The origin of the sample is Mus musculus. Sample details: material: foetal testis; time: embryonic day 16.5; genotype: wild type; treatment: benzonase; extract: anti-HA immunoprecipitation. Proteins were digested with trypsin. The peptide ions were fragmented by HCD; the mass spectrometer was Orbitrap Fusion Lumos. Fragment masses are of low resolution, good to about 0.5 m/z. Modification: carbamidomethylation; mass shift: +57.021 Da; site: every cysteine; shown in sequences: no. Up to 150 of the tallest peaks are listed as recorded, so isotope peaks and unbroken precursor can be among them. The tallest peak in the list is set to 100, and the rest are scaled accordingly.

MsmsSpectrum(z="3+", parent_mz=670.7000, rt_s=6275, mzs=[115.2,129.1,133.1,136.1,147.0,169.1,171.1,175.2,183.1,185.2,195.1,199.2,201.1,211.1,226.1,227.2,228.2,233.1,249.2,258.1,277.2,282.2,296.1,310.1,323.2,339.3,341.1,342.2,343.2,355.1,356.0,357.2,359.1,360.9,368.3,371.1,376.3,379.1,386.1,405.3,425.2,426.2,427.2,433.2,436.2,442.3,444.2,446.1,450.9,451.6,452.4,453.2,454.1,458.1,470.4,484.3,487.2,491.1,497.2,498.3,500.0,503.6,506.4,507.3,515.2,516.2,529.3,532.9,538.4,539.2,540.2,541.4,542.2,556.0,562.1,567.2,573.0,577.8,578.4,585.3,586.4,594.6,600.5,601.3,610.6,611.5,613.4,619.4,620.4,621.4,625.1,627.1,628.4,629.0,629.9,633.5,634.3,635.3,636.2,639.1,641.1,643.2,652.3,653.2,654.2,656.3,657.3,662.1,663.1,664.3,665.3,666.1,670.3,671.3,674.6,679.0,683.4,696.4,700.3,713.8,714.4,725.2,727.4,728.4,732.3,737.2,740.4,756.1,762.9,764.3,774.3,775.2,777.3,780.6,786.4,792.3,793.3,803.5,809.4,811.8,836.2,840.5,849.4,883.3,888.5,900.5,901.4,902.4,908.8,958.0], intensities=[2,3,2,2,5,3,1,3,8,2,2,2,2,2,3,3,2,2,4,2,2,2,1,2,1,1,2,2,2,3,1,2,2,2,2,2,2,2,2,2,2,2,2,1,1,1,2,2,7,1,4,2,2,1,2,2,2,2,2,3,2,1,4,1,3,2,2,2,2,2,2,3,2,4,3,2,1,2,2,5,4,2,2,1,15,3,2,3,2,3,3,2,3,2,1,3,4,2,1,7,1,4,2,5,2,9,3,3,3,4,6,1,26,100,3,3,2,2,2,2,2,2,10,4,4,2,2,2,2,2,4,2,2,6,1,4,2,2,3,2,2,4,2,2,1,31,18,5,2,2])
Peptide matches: {"KQEPSLGCPIPAILFSPR": 0.99}
Calculated mass: 2009.0768 Da
Backbone bonds with an ion: 10 of 17
Protein match: C-C motif chemokine 21a (Ccl21a, P84444)
Protein positions: 50-67
Species: Mus musculus
Residues the ladder does not order: K1-Q2, P4-L6, C8-P11, S16-P17
Fragment annotation:
175.2: y1
359.1: y3
506.4: y4
619.4: y5
732.3: y6
803.5: y7
664.3: y12 2+
129.1: b2 2+
386.1: b3
683.4: b6
740.4: b7
900.5: y8 or b8
507.3: y4 isotope